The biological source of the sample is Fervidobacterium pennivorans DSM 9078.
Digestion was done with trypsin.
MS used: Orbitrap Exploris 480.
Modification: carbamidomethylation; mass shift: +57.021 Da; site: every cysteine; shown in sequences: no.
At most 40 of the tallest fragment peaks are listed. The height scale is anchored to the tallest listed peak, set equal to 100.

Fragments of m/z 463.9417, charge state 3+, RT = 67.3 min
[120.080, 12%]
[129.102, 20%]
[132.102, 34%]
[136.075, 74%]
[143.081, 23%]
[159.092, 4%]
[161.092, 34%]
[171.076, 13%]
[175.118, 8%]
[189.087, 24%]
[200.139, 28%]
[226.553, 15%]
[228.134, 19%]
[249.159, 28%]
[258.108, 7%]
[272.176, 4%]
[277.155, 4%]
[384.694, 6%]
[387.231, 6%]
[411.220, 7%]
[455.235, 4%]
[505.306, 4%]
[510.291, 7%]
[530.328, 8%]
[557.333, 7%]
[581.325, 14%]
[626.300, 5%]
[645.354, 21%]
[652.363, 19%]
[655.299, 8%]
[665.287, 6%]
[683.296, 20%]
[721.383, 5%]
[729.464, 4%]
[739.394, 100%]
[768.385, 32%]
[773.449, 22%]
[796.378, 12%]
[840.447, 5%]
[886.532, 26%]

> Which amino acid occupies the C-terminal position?
Arginine, symbol R.

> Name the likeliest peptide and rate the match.
YINIIKDEILR 99%

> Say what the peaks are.
136.075: immonium Y, 249.159: a2, 886.532: y7, 773.449: y6, 645.354: y5, 175.118: y1, 530.328: y4, 557.333: y9 2+, 387.231: y6 2+, 277.155: b2

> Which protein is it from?
histidine kinase (Ferpe_1515, H9UDJ0), residues 726 to 736.